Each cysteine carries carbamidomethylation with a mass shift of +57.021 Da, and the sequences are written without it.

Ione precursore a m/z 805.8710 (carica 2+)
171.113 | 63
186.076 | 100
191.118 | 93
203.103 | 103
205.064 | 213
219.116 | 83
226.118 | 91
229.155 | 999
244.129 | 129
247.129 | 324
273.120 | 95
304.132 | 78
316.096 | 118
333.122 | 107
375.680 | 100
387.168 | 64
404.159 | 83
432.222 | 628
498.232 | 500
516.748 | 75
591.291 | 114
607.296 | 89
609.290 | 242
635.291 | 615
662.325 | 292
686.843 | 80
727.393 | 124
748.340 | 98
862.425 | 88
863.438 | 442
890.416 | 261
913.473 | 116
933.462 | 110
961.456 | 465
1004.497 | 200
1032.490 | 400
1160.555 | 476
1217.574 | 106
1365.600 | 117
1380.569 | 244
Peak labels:
y2 +VE: 247.129
b2 +AF: 219.116
b5 +DTR: 591.291
b6 +A: 662.325
b8 +PM: 890.416
b9 +A: 961.456
b10 +A: 1032.490
b10(2+): 516.748
b11 +Q: 1160.555
b12 +G: 1217.574
b12(2+): 609.290
a2: 191.118
a8: 862.425
a9: 933.462
a10: 1004.497
internal-GM[Oxidation]V: 304.132
internal-QGM[Oxidation]: 333.122
internal-AQGM[Oxidation]: 404.159
Top candidate: AFDTRAPMAAQGM[Oxidation]VE
Conf.: firm
PTMs: oxidation on M13
Elemental formula: C67H107N19O23S2
Mass error: +2.8 ppm
Matched intensity: 41%
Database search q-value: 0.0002
Protein's organism: Mus musculus
Precursor neutral mass: 1609.727 Da

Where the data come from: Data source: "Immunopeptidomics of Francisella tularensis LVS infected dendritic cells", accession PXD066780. The peptides were not produced by a protease digestion step. Mass spectrometer used: Q Exactive.